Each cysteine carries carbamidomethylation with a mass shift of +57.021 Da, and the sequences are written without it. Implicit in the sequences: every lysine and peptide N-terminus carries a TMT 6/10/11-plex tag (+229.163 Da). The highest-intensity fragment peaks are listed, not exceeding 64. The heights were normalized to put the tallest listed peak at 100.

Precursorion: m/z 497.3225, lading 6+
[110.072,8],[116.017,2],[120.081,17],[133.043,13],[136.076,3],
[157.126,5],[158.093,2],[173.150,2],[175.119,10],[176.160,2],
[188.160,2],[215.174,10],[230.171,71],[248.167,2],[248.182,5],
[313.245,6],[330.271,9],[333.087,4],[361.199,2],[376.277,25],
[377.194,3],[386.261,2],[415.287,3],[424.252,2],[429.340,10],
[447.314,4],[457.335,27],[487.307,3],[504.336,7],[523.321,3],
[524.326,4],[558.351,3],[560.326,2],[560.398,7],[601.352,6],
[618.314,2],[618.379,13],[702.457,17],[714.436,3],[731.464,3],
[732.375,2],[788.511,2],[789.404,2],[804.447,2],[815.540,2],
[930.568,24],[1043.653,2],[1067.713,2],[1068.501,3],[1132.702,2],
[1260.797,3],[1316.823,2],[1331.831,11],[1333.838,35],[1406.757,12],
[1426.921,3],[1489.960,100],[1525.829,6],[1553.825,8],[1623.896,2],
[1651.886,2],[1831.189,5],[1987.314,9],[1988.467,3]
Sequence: LTKFLITQILVALRHLHFK
Chance of being right: 50%
Competing matches: ITKFLITQILVALRHLHFK (prob. 10%)
Observed mass: 2977.891 Da
Assigned peaks, taking the likeliest candidate:
376.28 y1+
788.51 y11++
702.46 b8++
815.54 b10++
1489.96 precursor++
110.07 imm H
120.08 imm F
230.17 tag ion

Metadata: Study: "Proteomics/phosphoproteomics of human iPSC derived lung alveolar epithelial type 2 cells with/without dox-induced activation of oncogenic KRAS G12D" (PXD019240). Biological source: Homo sapiens. Conditions of this sample: strain: iPSC line with NKX2-1 GFP and SFTPC tdTomato reporters; material: iPSC-derived alveolar epithelial type 2 cells; genotype: doxycycline-inducible KRAS G12D in AAVS1; extract: whole proteome; tmt mix: doxycycline vs vehicle. Proteins were digested with trypsin. The peptides were measured on Q Exactive HF-X. Note that fragments of known charge are reported as if singly charged.